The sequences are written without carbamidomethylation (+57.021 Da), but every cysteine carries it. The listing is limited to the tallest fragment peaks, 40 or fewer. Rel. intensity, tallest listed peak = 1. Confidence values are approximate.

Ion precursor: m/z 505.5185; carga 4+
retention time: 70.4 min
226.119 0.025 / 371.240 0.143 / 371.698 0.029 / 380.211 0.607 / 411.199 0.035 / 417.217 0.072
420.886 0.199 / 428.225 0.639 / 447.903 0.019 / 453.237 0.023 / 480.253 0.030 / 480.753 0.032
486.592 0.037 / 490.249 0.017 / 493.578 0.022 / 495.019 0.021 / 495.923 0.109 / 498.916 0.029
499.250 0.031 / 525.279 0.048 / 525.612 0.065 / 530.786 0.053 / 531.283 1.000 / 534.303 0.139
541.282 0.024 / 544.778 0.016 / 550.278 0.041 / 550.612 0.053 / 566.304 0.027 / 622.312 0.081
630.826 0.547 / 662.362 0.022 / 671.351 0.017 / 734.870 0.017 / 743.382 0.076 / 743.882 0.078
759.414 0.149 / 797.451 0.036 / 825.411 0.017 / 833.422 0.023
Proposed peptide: [Carbamyl]-RLDERPIHAEPQYPVR, speculative, 35%
Precursor neutral mass: 2018.045 Da
Peaks accounted for:
y3 371.240
y4 534.303
y5 662.362
y6 759.414
y6^2 380.211
y8^2 480.253
y13^3 531.283
b3 428.225
b8^2 530.786
b9^2 566.304
b10^2 630.826
b10^3 420.886
b11^3 453.237
b12^2 743.382
b12^3 495.923
b13^3 550.278
y6-NH3^2 371.698
b3-NH3 411.199
b10-NH3^2 622.312
b12-NH3^2 734.870
int. PQ 226.119
y8^2 M+1 480.753
b13^3 M+1 550.612
b12^2 M+1 743.882

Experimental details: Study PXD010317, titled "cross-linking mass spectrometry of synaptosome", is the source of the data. The biological material was derived from Mus musculus. Recorded for this sample: run type: fraction series; strain: C57BL/6; material: hippocampus; extract: synaptosome fraction; treatment: DSSO cross-linking; fraction: SCX fraction 19. The peptides come from proteins digested with trypsin. The measurements used LTQ Orbitrap Elite as the mass spectrometer and CID for fragmentation.